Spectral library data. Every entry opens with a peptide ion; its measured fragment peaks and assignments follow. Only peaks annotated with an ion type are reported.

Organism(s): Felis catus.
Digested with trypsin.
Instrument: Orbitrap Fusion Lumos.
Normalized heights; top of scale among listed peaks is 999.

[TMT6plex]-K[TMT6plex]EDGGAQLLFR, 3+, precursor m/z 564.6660
(120.080, 138) [imm(F)]
(175.118, 303) [y1]
(230.169, 357) [intact tag]
(305.159, 101) [y2-NH3]
(358.738, 93) [b2++]
(416.251, 706) [b3++]
(473.274, 73) [b5++]
(508.791, 219) [b6++]
(558.661, 96) [parent-H2O+++]
(572.820, 999) [b7++]
(629.362, 659) [b8++]
(685.905, 296) [b9++]
(861.491, 533) [y8]
(976.516, 104) [y9]
(1105.561, 102) [y10]
Confidence: 99%

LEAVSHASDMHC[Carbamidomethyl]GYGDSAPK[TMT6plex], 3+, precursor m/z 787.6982
(110.071, 249) [imm(H)]
(215.139, 175) [a2]
(225.097, 76) [int. SH]
(230.170, 267) [intact tag]
(243.133, 425) [b2]
(314.170, 323) [b3]
(376.275, 200) [y1]
(473.328, 999) [y2]
(631.397, 428) [y4]
(660.816, 140) [y10++]
(803.440, 312) [y6]
(931.407, 274) [y15++]
(966.508, 121) [y7]
(974.926, 253) [y16++]
(1023.536, 156) [y8]
(1041.469, 168) [b10]
(1059.973, 170) [y18++]
(1183.551, 168) [y9]
Confidence: 99%